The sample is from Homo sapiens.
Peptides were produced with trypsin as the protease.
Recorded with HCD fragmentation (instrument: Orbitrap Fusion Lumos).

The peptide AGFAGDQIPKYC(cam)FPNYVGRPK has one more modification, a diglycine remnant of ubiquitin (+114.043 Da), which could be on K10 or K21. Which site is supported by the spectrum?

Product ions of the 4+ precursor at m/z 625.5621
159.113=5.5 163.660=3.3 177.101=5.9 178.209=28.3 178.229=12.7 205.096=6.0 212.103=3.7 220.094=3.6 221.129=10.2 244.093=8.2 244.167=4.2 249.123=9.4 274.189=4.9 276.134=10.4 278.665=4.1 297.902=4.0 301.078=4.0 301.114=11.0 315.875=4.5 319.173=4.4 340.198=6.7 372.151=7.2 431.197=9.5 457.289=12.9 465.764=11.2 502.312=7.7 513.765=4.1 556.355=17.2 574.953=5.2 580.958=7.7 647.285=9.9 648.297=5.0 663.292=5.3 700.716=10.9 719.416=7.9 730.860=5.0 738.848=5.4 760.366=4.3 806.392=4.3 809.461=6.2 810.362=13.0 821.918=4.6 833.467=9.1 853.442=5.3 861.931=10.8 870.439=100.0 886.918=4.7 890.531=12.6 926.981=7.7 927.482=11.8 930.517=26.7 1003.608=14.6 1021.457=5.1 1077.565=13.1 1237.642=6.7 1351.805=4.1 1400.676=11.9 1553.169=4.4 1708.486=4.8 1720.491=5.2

Evidence: y5 at 556.355, y8 at 930.517 and y9 at 1077.565. Fits K10. Does not fit K21. It is on K10, making the peptide AGFAGDQIPK(gg)YC(cam)FPNYVGRPK.

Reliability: 99%
Ion assignments: {"int. GF-CO": 177.101, "int. GF": 205.096, "int. PN": 212.103, "int. DQ": 244.093, "y2": 244.167, "b3": 276.134, "int. GDQ": 301.114, "int. PK(gg)": 340.198, "int. AGDQ": 372.151, "y4": 457.289, "y8++": 465.764, "y5": 556.355, "b7": 647.285, "int. PK(gg)YC(cam)": 663.292, "y6": 719.416, "b8": 760.366, "int. PK(gg)YC(cam)F": 810.362, "y12++": 821.918, "y7": 833.467, "y13-NH3++": 861.931, "y13++": 870.439, "y14++": 926.981, "y14++ 13C": 927.482, "y8": 930.517, "y9": 1077.565, "y11": 1400.676}